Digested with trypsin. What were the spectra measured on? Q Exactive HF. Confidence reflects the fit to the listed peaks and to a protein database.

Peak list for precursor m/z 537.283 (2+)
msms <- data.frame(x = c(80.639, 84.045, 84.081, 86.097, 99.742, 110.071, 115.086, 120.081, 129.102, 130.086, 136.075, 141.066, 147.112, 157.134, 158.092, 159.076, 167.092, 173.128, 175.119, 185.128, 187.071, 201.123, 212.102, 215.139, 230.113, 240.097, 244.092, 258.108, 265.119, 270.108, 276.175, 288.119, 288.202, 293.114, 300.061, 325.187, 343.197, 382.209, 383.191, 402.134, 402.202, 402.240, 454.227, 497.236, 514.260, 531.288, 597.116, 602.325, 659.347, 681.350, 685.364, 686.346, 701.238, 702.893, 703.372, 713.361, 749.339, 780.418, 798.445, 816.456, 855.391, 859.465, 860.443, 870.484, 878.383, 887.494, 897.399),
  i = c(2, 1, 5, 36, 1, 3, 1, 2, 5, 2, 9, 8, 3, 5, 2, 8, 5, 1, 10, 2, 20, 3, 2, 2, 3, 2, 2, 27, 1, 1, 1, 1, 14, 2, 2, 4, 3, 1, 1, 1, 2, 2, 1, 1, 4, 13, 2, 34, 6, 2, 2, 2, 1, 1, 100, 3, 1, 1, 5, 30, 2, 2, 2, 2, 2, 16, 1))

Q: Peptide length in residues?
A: It contains 10 residues.

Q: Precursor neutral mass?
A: With 1.00728 as the proton mass, (m/z − 1.00728) × 2 = 1072.551 Da.

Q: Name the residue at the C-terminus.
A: Arginine, i.e. R.

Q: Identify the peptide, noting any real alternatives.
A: ADALTANELR (prob. 99%)

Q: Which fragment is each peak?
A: {"84.045": "immonium E-H2O", "86.097": "immonium L/I", "157.134": "int. AL-CO", "158.092": "y1-NH3", "159.076": "a2", "175.119": "y1", "185.128": "int. AL", "187.071": "b2", "215.139": "int. LT", "230.113": "a3", "240.097": "b3-H2O", "244.092": "int. NE", "258.108": "b3", "288.202": "y2", "454.227": "b5-H2O", "514.260": "y4-NH3", "531.288": "y4", "602.325": "y5", "685.364": "y6-H2O", "686.346": "y6-NH3", "703.372": "y6", "798.445": "y7-H2O", "816.456": "y7", "887.494": "y8"}

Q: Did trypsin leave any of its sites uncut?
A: Missed cleavages: none.

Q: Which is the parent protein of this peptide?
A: Septin (S5XLH6), residues 232 to 241.

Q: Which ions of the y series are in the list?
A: y1, y2, y4, y5, y6, y7 and y8.